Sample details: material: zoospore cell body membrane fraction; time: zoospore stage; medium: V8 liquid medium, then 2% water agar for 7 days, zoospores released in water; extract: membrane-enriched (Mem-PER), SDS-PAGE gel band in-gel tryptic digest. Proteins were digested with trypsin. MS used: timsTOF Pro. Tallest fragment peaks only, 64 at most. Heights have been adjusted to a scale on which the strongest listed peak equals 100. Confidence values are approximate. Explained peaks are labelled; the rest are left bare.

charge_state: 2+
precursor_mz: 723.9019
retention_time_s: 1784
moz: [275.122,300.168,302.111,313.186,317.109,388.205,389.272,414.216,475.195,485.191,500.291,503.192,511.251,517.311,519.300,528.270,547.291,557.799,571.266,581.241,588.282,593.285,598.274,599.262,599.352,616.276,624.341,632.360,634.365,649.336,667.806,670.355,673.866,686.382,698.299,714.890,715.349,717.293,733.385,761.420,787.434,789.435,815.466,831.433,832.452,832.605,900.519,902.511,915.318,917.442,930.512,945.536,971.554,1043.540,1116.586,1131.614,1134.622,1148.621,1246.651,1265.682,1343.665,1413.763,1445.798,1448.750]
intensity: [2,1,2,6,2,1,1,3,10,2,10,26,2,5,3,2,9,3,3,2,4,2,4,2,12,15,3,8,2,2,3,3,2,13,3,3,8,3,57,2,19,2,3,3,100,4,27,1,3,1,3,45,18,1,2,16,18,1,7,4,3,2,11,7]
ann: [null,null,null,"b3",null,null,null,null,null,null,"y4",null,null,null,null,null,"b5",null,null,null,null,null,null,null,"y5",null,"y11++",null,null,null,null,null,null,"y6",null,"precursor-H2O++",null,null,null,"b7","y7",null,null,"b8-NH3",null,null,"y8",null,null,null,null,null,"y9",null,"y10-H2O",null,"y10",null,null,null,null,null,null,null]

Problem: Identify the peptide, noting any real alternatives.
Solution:
* AQLYALTSVPVER, probability 0.99
Apparently also in the isolation window: NSDWIVTDGATLR, charge 2, m/z 724.37; its peaks: b3 317.109, b4 503.192, y5 517.311, b5 616.276, y7 733.385, y8 832.452, y9 945.536, y10 1131.614, y11 1246.651